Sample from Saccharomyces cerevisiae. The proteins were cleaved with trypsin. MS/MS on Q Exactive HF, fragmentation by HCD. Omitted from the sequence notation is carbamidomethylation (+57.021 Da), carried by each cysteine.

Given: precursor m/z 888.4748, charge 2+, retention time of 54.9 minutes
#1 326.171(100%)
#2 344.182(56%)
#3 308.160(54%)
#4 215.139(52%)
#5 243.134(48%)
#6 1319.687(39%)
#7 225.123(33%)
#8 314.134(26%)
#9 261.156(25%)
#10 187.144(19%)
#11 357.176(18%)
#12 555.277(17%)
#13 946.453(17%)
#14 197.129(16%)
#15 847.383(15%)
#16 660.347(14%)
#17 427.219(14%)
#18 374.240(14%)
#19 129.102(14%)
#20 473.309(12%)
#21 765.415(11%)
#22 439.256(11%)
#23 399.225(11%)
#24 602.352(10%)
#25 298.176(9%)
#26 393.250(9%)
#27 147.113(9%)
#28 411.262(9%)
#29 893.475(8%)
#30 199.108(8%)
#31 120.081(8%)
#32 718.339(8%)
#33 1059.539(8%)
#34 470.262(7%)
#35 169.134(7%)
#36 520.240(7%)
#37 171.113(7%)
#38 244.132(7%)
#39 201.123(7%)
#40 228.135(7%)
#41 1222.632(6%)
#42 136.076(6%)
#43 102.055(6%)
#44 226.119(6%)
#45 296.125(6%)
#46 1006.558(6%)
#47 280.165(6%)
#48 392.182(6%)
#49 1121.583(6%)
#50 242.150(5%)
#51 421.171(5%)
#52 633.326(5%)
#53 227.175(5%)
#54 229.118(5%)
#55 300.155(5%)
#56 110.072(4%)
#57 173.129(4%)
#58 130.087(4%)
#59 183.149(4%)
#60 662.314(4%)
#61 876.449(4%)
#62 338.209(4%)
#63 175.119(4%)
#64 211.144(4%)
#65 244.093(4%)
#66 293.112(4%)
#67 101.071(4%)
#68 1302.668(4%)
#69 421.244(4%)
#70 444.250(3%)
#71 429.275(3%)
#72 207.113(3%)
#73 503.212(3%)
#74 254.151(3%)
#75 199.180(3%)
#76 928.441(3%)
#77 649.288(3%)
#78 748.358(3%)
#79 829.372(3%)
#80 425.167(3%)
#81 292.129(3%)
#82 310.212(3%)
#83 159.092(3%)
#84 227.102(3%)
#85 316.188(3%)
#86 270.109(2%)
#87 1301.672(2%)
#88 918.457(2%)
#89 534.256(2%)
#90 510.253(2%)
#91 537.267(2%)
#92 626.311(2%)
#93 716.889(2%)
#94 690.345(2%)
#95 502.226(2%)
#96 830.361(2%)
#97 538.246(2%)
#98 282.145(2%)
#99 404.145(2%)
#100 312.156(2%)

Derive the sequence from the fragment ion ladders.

Precursor m/z 888.4748 at 2+ works out to 1774.935 Da neutral mass.

y-ion series, C-terminus onward, starting at 19.018 (water plus a proton):
y1 147.113: +128.095 = K
y2 261.156: +114.043 = N
y3 374.240: +113.084 = L/I
y4 473.309: +99.069 = V
y5 602.352: +129.043 = E
y6 765.415: +163.063 = Y
y7 893.475: +128.060 = Q
y8 1006.558: +113.083 = L/I
y9 1121.583: +115.025 = D
y10 1222.632: +101.049 = T
y11 1319.687: +97.055 = P
From: last y ion; to: whole peptide (MH+); difference: 456.26 = a gap, left open

b series, read from the N-terminus, starting from a proton (1.007):
b2 243.134: +242.127 = a mass that would fit E + L/I, or K + N
b3 344.182: +101.048 = T

From b 344.182, y 1319.687 and the neutral mass: 113.08 = L/I

So far the sequence reads <gap 242.127>TLPTDLQYEVLNK, with masses in place of the unread parts. L is written for L/I.

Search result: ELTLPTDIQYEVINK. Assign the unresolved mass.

Gap 242.127 -> EL (242.127)
Its calculated mass is 1774.935 Da, and the precursor gives 1774.935.

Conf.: confident, 99%
Annotation:
101.071,immonium Q
102.055,a1
129.102,y1-H2O
130.087,y1-NH3
136.076,immonium Y
147.113,y1
171.113,internal PT-CO
183.149,internal LP-CO
199.108,internal PT
201.123,internal DI-CO
211.144,internal LP
215.139,a2
225.123,b2-H2O
228.135,internal IN
229.118,internal DI
242.150,internal IQ
243.134,b2
244.132,y2-NH3
261.156,y2
292.129,internal QY
293.112,internal YE
296.125,internal PTD-H2O
314.134,internal PTD
316.188,a3
326.171,b3-H2O
344.182,b3
357.176,internal DIQ
374.240,y3
392.182,internal YEV
421.171,internal QYE
427.219,internal LPTD
439.256,b4-H2O
473.309,y4
520.240,internal DIQY
534.256,internal IQYE
555.277,internal PTDIQ
602.352,y5
660.347,y11++
716.889,y12++
718.339,internal PTDIQY
765.415,y6
876.449,y7-NH3
893.475,y7
1006.558,y8
1121.583,y9
1222.632,y10
1301.672,y11-H2O
1302.668,y11-NH3
1319.687,y11